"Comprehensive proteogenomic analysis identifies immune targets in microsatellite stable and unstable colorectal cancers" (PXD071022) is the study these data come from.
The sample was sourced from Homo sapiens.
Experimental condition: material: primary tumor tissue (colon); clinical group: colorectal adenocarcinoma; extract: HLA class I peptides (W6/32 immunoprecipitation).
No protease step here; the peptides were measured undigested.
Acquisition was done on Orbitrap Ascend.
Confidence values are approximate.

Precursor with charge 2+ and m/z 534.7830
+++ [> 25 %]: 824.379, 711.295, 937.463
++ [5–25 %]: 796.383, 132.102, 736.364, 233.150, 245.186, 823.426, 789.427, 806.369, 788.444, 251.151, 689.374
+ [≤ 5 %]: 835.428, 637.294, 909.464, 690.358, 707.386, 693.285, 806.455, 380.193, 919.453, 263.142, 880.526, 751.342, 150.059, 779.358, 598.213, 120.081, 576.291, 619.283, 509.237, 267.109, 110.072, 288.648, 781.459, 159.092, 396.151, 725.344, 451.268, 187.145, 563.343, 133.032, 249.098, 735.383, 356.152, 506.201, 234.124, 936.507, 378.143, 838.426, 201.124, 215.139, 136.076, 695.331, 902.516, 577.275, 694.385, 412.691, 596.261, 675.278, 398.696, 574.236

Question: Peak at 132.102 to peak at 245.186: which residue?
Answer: The interval measures 113.084 and matches leucine or isoleucine (L/I), residue mass 113.084.

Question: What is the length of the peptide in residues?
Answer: The peptide is 9 residues long.

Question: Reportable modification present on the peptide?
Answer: Negative.

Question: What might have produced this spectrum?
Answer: LHEESDLLL (confident)

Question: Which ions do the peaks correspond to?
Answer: y1 at 132.102, y2 at 245.186, y6 at 689.374, b2 at 251.151, b3 at 380.193, b4 at 509.237, b6 at 711.295, b6++ at 356.152, b7 at 824.379, b7++ at 412.691, b8 at 937.463, b6-H2O at 693.285, b7-H2O at 806.369, b8-H2O at 919.453, a7 at 796.383, a8 at 909.464, immonium H at 110.072
Likely interfering peptide: EHEQLVVTL [z=2] - y2 at 233.150, b2 at 267.109, b3 at 396.151, b5 at 637.294, b6 at 736.364, b7 at 835.428